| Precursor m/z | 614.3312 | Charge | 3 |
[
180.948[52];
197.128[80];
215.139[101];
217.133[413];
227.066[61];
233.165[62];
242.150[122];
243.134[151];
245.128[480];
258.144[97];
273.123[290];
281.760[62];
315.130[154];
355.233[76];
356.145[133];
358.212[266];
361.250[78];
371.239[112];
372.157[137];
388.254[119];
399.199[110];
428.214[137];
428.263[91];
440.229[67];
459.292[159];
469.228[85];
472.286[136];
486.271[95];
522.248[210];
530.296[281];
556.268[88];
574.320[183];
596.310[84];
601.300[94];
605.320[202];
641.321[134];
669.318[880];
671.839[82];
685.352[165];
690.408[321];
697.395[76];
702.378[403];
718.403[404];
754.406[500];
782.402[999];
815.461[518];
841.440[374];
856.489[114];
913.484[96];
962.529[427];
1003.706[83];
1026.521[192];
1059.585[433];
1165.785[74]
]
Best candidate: M[Oxidation]RAFFLPFIQDALQK (confident, 99%)
Molecular formula: C87H133N21O21S | Calculated monoisotopic mass: 1839.9706 Da | Mass error: +0.7 ppm | Matched intensity: 72% | Bond coverage: 9 of 14 | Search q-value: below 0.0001 | Protein match: Arginine--tRNA ligase (argS, Q8KGF3) | Residues: 1-15 | Observed mass: 1839.972 Da | Residues the ladder does not order: M1-F4, L13-K15
Annotation:
internal-PF-CO	217.133
internal-IQ	242.150
internal-PF	245.128
y(2)-NH3	258.144
internal-QDA	315.130
internal-FLP	358.212
y(3)	388.254
internal-IQDA	428.214
b(7)²⁺	440.229
y(4)	459.292
internal-PFIQ	486.271
b(4)	522.248
y(9)²⁺	530.296
y(5)	574.320
internal-PFIQD	601.300
b(5)-CH4SO	605.320
a(5)	641.321
b(5)	669.318
y(6)-NH3	685.352
y(6)	702.378
b(6)-CH4SO	718.403
a(6)	754.406
b(6)	782.402
y(7)	815.461
y(8)	962.529
b(8)	1026.521
y(9)	1059.585

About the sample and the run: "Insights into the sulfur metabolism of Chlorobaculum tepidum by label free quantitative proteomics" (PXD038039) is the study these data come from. The biological material was derived from Chlorobaculum tepidum TLS. Conditions of this sample: material: whole cell lysate; time: 40 hours post incubation. Digested with trypsin. Fragmentation = HCD.